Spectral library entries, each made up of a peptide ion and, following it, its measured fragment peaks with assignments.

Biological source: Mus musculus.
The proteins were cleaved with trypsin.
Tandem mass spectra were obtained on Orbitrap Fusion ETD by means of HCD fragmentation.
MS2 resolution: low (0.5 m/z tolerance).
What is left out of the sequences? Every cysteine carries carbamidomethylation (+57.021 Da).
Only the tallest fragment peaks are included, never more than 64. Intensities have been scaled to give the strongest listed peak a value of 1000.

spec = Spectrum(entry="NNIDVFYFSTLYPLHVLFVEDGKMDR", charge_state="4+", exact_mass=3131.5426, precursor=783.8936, mz=[120.2,129.1,136.1,175.1,184.0,185.1,187.1,212.1,215.1,229.1,230.2,283.1,284.0,311.1,342.3,362.2,422.4,440.2,441.3,447.3,552.8,601.1,607.4,686.5,723.6,775.6,779.4,828.9,829.9,843.5,844.4,850.5,860.4,866.6,870.7,873.5,874.6,876.6,888.6,894.6,910.4,911.2,918.7,939.5,949.5,966.8,968.0,1017.3,1018.2,1034.2,1035.7,1054.4,1060.8,1061.6,1062.3,1064.2,1096.5,1097.7,1134.4,1135.3,1209.7,1210.8,1216.5,1656.3], intensity=[165,119,477,205,191,175,130,211,189,537,133,354,133,198,141,186,136,153,134,139,188,147,161,150,317,124,152,1000,175,185,121,133,138,150,183,165,117,152,130,119,911,407,151,121,138,242,190,339,121,187,139,147,643,294,115,120,206,133,571,429,292,220,274,173], assignment=["imm. F","","imm. Y","y1","","","","b2-NH3","","b2","","","","","b3","","","b4-NH3","","","y14+++","","y15+++","","y12++","","","y14++","","","","y7","","","","","","","","","y15++","","","","y8","y16++","","y17++","","","","","y18++","","","","y9","","y19++","","y10","y10 isotope","",""])
Match confidence: confident